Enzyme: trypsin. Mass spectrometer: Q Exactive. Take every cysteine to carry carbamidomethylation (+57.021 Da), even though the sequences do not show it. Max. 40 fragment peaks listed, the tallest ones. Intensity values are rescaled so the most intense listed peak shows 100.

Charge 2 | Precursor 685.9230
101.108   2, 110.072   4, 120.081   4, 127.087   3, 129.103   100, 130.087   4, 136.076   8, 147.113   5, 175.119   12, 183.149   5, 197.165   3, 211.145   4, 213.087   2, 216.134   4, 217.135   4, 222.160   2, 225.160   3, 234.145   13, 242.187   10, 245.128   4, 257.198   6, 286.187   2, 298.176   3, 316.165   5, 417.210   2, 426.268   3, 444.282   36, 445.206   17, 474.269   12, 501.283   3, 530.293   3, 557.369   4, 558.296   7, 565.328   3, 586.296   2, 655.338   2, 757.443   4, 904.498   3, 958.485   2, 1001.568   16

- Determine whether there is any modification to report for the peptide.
  Negative.

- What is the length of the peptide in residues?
  12 residues in total.

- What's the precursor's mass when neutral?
  1369.831 Da, i.e. (m/z − 1.00728) × 2.

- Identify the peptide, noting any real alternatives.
  LKKPFAEIPLSK
Reliability: confident, 99%

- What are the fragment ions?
  101.108 = imm. K | 120.081 = imm. F | 129.103 = y1-H2O | 130.087 = y1-NH3 | 147.113 = y1 | 216.134 = y2-H2O | 225.160 = b2-NH3 | 234.145 = y2 | 242.187 = b2 | 298.176 = PLS internal | 316.165 = PFA internal | 426.268 = y4-H2O | 444.282 = y4 | 445.206 = PFAE internal | 501.283 = y9++ | 557.369 = y5 | 558.296 = PFAEI internal | 565.328 = y10++ | 757.443 = y7 | 904.498 = y8 | 1001.568 = y9